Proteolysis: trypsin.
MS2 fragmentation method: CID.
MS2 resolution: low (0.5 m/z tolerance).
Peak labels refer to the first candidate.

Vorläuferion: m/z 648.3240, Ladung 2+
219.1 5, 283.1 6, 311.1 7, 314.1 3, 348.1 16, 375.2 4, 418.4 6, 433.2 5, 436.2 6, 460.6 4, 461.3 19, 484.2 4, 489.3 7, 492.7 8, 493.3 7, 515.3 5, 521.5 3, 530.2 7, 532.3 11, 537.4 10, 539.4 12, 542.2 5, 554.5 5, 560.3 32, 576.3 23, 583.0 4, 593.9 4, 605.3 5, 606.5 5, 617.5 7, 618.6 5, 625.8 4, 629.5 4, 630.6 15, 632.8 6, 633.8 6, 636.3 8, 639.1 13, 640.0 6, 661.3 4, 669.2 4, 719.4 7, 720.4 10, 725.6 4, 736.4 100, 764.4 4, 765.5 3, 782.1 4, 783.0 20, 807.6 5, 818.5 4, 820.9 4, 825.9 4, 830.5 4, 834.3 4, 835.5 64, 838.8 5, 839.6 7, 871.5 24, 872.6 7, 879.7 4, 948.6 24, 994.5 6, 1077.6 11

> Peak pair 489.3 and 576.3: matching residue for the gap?
The distance between the peaks is 87.0, which fits the residue mass of serine (S), 87.0.

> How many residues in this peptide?
Peptide length = 11 residues.

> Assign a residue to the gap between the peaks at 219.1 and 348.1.
Delta = 129.0; match: glutamate (E) (residue mass 129.0).

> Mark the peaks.
375.2 -> y3 | 489.3 -> y4 | 576.3 -> y5 | 736.4 -> y6 | 835.5 -> y7 | 948.6 -> y8 | 1077.6 -> y9 | 539.4 -> y9^2+ | 219.1 -> b2 | 348.1 -> b3 | 461.3 -> b4 | 560.3 -> b5 | 720.4 -> b6 | 719.4 -> y6-NH3 | 818.5 -> y7-NH3 | 542.2 -> b5-H2O | 433.2 -> a4

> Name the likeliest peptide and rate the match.
FAELVC[+57.0215]SNSLR - high

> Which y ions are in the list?
y3, y4, y5, y6, y7, y8 and y9.